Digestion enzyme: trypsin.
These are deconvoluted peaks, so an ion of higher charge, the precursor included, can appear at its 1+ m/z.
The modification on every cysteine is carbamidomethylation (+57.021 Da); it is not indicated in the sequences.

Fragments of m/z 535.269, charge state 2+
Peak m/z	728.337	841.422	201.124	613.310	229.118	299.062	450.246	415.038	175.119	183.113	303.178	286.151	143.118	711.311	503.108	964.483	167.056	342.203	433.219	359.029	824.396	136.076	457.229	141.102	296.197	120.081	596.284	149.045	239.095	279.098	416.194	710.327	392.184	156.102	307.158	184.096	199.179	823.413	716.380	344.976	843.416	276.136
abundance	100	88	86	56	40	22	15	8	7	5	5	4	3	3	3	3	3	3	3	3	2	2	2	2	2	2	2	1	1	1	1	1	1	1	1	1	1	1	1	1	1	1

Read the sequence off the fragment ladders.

Since the precursor at m/z 535.269 has charge 2+, its neutral mass is 1068.523 Da.

Take water plus a proton (19.018) as the start and read the y series from the C-terminus:
y1 175.119: +156.101 = R
y2 303.178: +128.059 = Q
y3 450.246: +147.068 = F
y4 613.310: +163.064 = Y
y5 728.337: +115.027 = D
y6 841.422: +113.085 = L/I
Gap between the last y ion and the whole peptide (MH+): 228.11 = possibly D + L/I, or E + V, or M + P

The b-ion series, read from the N-terminus, with a start of 1.007 (one proton):
b2 229.118: +228.111 = possibly D + L/I, or E + V, or M + P
b3 342.203: +113.085 = L/I
b4 457.229: +115.026 = D

Sequence with mass gaps: <228.111>LDYFQR. Leu and Ile weigh the same, so both are written L.

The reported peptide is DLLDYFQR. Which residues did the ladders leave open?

228.111: DL, 228.111 by calculation
Its calculated mass is 1068.524 Da, and the precursor gives 1068.523.

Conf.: confident
Identified fragments:
mz,ion
728.337,y5
841.422,y6
201.124,a2
613.310,y4
229.118,b2
450.246,y3
175.119,y1
303.178,y2
286.151,y2-17
711.311,y5-17
342.203,b3
433.219,y3-17
824.396,y6-17
136.076,immonium Y
457.229,b4
120.081,immonium F
596.284,y4-17
279.098,internal DY
710.327,y5-18
392.184,internal LDY
307.158,y4(2+)
823.413,y6-18
276.136,internal FQ